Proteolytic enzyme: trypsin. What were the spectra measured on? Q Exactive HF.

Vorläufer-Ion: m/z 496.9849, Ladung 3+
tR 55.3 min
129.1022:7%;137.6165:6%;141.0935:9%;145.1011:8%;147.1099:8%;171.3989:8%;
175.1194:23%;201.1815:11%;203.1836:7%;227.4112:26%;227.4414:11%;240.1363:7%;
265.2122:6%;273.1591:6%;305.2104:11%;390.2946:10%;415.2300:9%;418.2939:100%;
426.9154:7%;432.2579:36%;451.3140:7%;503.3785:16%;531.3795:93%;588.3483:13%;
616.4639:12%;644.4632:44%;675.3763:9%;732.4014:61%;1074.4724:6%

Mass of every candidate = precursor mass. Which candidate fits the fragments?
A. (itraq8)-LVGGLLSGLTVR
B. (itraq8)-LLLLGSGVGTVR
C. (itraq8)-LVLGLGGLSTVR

Candidate B. b and y ions matched in the spectrum: 2 for A, 8 for B and 2 for C.

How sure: 99%
Identified fragments: 175.1194 is y1 +R, 432.2579 is y4 +GTV, 588.3483 is y6 +GV, 675.3763 is y7 +S, 732.4014 is y8 +G, 418.2939 is b1 +(itraq8)-L, 531.3795 is b2 +L, 644.4632 is b3 +L, 415.2300 is y4-17, 390.2946 is a1, 503.3785 is a2, 616.4639 is a3, 305.2104 is whole tag